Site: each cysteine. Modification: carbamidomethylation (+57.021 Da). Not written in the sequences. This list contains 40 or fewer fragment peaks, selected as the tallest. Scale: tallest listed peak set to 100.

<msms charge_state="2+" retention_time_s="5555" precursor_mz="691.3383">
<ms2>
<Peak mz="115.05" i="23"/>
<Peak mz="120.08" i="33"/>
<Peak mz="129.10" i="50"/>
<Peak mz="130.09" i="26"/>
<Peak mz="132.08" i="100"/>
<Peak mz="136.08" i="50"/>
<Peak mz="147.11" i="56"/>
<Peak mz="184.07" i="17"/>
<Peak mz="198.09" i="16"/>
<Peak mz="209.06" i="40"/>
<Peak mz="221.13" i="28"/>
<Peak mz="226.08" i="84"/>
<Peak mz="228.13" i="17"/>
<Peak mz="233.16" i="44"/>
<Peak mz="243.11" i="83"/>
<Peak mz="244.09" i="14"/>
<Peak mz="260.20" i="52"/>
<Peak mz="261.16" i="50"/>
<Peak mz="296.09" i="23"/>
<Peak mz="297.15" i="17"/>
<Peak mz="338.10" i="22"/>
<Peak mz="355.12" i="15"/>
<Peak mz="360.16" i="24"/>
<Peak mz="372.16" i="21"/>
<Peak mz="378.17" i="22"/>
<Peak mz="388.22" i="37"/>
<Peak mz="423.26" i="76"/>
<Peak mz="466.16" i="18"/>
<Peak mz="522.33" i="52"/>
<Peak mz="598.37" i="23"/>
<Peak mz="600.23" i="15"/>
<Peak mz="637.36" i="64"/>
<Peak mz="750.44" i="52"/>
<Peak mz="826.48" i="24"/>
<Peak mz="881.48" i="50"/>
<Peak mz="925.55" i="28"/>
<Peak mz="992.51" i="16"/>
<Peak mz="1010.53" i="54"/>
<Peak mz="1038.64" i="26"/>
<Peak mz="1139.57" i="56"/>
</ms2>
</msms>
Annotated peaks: y1 (147.11), y2 (260.20), y3 (423.26), y4 (522.33), y5 (637.36), y6 (750.44), y7 (881.48), y8 (1010.53), y9 (1139.57), b2 (243.11), y1-H2O (129.10), y1-NH3 (130.09), y8-H2O (992.51), b2-NH3 (226.08), b3-NH3 (355.12), internal-MID (360.16), internal-DVY (378.17), imm(Y) (136.08)
Best match: NQEEMIDVYLK, confident, 99%
Mods: none; Elemental formula: C60H96N14O21S; Theoretical neutral mass: 1380.6595 Da; Precursor mass error: +1.8 ppm; Bond coverage: 9 of 10; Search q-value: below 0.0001; Source protein: RNA-binding protein KhpB N-terminal domain-containing protein (HCBAA847_1196, A0AAI8QH48); Location: 237-247; Protein's organism: Helicobacter cinaedi

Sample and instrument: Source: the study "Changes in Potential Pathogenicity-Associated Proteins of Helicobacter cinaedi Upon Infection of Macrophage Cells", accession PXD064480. Sample source (organism): Helicobacter cinaedi CCUG 18818 = ATCC BAA-847. The sample: strain: ATCC BAA-847. The sample was digested using trypsin. The experiment used Q Exactive HF as its mass spectrometer.